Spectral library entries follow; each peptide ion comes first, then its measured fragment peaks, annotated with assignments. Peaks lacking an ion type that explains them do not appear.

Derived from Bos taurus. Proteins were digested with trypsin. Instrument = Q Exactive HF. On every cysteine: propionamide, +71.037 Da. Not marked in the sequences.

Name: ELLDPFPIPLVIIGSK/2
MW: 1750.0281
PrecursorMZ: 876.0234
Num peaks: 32
129.102 11 y1-H2O
147.113 12 y1
183.150 17 int(PI-CO)
185.093 6 int(DP-CO)
201.123 11 int(LD-CO)
211.145 13 int(PI)
213.087 12 int(DP)
213.160 6 int(LV)
215.139 50 a2
217.133 33 int(PF-CO)
225.123 14 b2-H2O
229.118 20 int(LD)
243.134 49 b2
245.129 24 int(PF)
291.169 7 y3
310.213 18 int(PLV)
338.206 21 b3-H2O
360.155 12 int(DPF)
404.245 8 y4
413.776 9 y8++
423.295 11 int(IPLV)
453.233 13 b4-H2O
455.267 8 int(PFPI)
471.245 8 b4
518.840 9 y10++
633.436 7 int(PIPLVI)
715.359 8 b6
826.539 60 y8
1036.679 100 y10
1183.745 12 y11
1280.798 58 y12
1395.818 12 y13
Confidence: very strong, 99%